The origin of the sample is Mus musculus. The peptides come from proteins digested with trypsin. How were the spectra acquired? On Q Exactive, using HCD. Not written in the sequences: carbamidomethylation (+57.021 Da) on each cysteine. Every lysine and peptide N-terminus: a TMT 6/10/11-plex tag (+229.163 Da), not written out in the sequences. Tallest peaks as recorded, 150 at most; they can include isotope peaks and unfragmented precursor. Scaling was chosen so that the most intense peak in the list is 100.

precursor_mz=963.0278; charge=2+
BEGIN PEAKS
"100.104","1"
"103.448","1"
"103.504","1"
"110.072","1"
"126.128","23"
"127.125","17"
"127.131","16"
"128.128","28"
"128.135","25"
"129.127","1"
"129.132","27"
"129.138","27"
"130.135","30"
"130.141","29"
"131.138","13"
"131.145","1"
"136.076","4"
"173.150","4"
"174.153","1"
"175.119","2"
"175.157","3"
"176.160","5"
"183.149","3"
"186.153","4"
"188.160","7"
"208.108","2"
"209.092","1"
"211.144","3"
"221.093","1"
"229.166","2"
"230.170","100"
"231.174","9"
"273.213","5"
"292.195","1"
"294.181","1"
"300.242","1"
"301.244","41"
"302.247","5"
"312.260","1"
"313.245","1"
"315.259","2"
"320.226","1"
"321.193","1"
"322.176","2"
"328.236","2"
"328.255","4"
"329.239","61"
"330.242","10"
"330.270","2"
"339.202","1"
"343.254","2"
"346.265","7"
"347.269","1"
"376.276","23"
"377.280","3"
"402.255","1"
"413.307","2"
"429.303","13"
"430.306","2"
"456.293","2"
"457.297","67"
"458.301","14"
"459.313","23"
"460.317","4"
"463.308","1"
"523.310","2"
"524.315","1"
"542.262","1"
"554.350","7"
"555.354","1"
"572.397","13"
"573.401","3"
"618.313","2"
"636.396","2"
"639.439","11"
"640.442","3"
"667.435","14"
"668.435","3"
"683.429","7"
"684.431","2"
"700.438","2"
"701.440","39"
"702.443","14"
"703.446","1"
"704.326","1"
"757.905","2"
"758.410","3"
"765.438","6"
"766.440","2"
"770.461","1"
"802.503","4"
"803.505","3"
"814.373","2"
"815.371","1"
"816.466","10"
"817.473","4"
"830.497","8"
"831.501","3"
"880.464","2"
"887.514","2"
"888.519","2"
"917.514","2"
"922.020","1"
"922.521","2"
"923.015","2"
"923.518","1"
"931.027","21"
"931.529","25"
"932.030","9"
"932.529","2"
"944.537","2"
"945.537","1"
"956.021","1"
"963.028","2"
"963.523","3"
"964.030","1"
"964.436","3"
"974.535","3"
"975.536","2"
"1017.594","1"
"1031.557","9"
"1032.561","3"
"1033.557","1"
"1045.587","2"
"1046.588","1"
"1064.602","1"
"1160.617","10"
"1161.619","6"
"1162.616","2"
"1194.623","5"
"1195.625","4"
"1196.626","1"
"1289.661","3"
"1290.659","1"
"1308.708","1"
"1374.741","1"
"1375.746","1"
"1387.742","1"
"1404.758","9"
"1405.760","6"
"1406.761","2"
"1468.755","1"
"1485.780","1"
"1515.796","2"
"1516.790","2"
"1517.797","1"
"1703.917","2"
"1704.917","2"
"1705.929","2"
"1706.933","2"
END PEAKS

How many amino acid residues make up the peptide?
The peptide has 13 residues.

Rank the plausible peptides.
VQPIYGGTN(deam)EIM(ox)K (near certain)

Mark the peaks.
  126.13 reporter ion
  127.13 reporter ion
  127.13 reporter ion
  128.13 reporter ion
  128.14 reporter ion
  129.13 reporter ion
  129.13 reporter ion
  129.14 reporter ion
  130.14 reporter ion
  130.14 reporter ion
  131.14 reporter ion
  131.15 reporter ion
  136.08 immonium Y
  183.15 internal-PI-CO
  211.14 internal-PI
  221.09 internal-YG
  230.17 tag ion
  231.17 tag ion iso1
  301.24 a1
  302.25 a1 iso1
  329.24 b1
  330.24 b1 iso1
  339.20 internal-QPI
  376.28 y1
  377.28 y1 iso1
  429.30 a2
  430.31 a2 iso1
  457.30 b2
  458.30 b2 iso1
  459.31 y2-CH4SO
  460.32 y2-CH4SO iso1
  523.31 y2
  524.32 y2 iso1
  554.35 b3
  555.35 b3 iso1
  572.40 y3-CH4SO
  573.40 y3-CH4SO iso1
  636.40 y3
  639.44 a4
  640.44 a4 iso1
  667.44 b4
  668.44 b4 iso1
  701.44 y4-CH4SO
  702.44 y4-CH4SO iso1
  703.45 y4-CH4SO iso2
  765.44 y4
  766.44 y4 iso1
  802.50 a5
  803.51 a5 iso1
  816.47 y5-CH4SO
  817.47 y5-CH4SO iso1
  830.50 b5
  831.50 b5 iso1
  880.46 y5
  887.51 b6
  888.52 b6 iso1
  917.51 y6-CH4SO
  931.03 p-CH4SO 2+
  931.53 p-CH4SO 2+ iso1
  932.03 p-CH4SO 2+ iso2
  932.53 p-CH4SO 2+ iso3
  944.54 b7
  945.54 b7 iso1
  963.03 p 2+
  963.52 p 2+ iso1
  964.03 p 2+ iso2
  974.54 y7-CH4SO
  975.54 y7-CH4SO iso1
  1017.59 a8
  1031.56 y8-CH4SO
  1032.56 y8-CH4SO iso1
  1033.56 y8-CH4SO iso2
  1045.59 b8
  1046.59 b8 iso1
  1160.62 b9
  1161.62 b9 iso1
  1162.62 b9 iso2
  1194.62 y9-CH4SO
  1195.63 y9-CH4SO iso1
  1196.63 y9-CH4SO iso2
  1289.66 b10
  1290.66 b10 iso1
  1404.76 y11-CH4SO
  1405.76 y11-CH4SO iso1
  1406.76 y11-CH4SO iso2
  1468.76 y11
  1485.78 b12-CH4SO